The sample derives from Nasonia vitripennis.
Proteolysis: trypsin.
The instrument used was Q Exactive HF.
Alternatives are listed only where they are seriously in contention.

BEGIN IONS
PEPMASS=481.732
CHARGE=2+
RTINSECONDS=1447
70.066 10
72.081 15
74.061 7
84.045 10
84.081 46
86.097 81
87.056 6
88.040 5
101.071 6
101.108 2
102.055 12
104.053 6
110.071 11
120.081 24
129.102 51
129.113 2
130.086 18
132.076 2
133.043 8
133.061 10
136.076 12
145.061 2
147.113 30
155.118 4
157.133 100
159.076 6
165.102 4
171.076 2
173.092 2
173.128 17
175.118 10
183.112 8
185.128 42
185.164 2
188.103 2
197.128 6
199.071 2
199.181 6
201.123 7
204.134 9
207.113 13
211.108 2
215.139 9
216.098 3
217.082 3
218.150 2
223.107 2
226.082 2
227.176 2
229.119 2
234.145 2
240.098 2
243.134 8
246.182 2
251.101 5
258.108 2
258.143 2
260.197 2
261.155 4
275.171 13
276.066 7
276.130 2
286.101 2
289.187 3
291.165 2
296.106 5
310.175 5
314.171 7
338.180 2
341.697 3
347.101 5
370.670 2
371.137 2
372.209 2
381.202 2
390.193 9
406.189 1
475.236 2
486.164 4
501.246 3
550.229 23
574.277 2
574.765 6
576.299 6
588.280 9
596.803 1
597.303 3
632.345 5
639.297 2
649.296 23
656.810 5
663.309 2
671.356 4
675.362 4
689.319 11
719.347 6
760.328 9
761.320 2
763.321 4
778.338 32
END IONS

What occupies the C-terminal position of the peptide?
Lysine [K].

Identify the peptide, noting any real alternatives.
{"ALEVC[Carbamidomethyl]DAGK": "99%"}

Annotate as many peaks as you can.
ion	m/z
Imm-V	72.081
Imm-E-H2O	84.045
Imm-K-NH3	84.081
Imm-L/I	86.097
Imm-D	88.040
Imm-K	101.108
Imm-E	102.055
y1-H2O	129.102
y1-NH3	130.086
Imm-C(cam)	133.043
y1	147.113
a2	157.133
b2	185.128
int EV-CO	201.123
y2	204.134
int EV-H2O	211.108
int LE-CO	215.139
int EV	229.119
int LE	243.134
y3-NH3	258.143
y3	275.171
int C[Carbamidomethyl]D	276.066
b3	314.171
int C[Carbamidomethyl]DA	347.101
y4	390.193
y5	550.229
y6	649.296
y7-H2O	760.328
y7	778.338

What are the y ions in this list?
y1, y2, y3, y4, y5, y6 and y7.

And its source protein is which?
Obscurin (A0A7M7QAM3), residues 3652 to 3660 (other genes whose proteins hold it: 8).

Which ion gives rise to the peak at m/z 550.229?
The ion observed at m/z 550.229 is y5. It represents the last 5 residues (CDAGK), charge 1+.